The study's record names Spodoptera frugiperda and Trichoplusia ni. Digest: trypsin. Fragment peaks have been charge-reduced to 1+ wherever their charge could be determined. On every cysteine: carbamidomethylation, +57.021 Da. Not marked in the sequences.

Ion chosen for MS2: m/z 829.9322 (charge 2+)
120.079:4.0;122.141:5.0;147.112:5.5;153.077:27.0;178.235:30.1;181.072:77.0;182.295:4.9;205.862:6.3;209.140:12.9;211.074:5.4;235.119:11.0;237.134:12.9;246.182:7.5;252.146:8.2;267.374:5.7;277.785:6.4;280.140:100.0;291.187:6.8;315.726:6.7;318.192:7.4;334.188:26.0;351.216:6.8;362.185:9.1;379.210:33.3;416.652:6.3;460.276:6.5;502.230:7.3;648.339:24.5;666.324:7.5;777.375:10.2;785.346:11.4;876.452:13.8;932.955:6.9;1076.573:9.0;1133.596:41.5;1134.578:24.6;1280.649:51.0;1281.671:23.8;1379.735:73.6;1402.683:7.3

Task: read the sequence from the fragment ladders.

The neutral mass calculated from the precursor m/z 829.9322 and charge 2+ is 1657.850 Da.

y fragments, read from the C-terminus, starting with one water and one proton (19.018):
y1 147.112: +128.094 = K
y2 246.182: +99.070 = V
y4 460.276: +214.094 = a mass that would fit D + V
y6 648.339: +188.063 = a mass that would fit G + M, or S + T
y7 777.375: +129.036 = E
y8 876.452: +99.077 = V
y10 1076.573: +200.121 = a mass that would fit L/I + S, or T + V
y11 1133.596: +57.023 = G
y12 1280.649: +147.053 = F
y13 1379.735: +99.086 = V
MH+ exceeds the last y ion by 279.12, corresponding to unidentified residues

Start at 1.007 (a proton) and follow the b series from the N-terminus:
b1 181.072: +180.065 = H with the terminal +43.01
b2 280.140: +99.068 = V
b3 379.210: +99.070 = V

Reading, N- to C-terminus: [Carbamyl]-HVVFG[200.121 Da]VE[188.063 Da][214.094 Da]VK (unresolved stretches are given as masses).

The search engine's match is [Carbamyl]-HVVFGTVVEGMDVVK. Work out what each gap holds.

200.121 = TV (calculated 200.116)
188.063 = GM (calculated 188.062)
214.094 = DV (calculated 214.095)
Total: 1657.850 Da calculated, 1657.850 Da from the precursor.

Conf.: high
Labelled peaks: 280.140 -> b2, 181.072 -> b1, 1379.735 -> y13, 1280.649 -> y12, 1133.596 -> y11, 379.210 -> b3, 153.077 -> a1, 648.339 -> y6, 876.452 -> y8, 777.375 -> y7, 1076.573 -> y10, 252.146 -> a2, 666.324 -> b6-H2O, 246.182 -> y2, 351.216 -> a3, 460.276 -> y4, 147.112 -> y1, 120.079 -> imm. F